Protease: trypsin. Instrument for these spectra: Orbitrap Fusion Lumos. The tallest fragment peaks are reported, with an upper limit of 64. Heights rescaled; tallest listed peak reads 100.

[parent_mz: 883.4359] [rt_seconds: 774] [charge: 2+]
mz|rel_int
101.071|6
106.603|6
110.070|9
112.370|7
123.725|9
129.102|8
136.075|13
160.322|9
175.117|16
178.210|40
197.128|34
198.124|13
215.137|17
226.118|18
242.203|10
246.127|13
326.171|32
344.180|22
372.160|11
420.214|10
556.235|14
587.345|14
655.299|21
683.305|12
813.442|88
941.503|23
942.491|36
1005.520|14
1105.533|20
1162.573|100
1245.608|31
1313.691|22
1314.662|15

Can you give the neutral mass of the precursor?
The calculation (m/z − 1.00728) × 2 returns 1764.857 Da.

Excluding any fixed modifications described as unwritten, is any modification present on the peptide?
Yes, the peptide carries oxidation on M5.

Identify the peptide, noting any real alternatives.
ITELM[Oxidation]GYEPEELLGR
Probability: 99%
Lower-ranked matches: nothing close

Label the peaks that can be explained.
175.117 y1 +R; 587.345 y5; 813.442 y7 +PE; 942.491 y8 +E; 1105.533 y9 +Y; 1162.573 y10 +G; 655.299 y11++ +M[Oxidation]; 215.137 b2 +IT; 344.180 b3 +E; 1245.608 y11-CH4SO; 197.128 b2-H2O; 326.171 b3-H2O; 136.075 imm. Y

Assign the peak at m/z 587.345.
The peak at m/z 587.345 is assigned to y5, which represents the last 5 residues (ELLGR), charge 1+.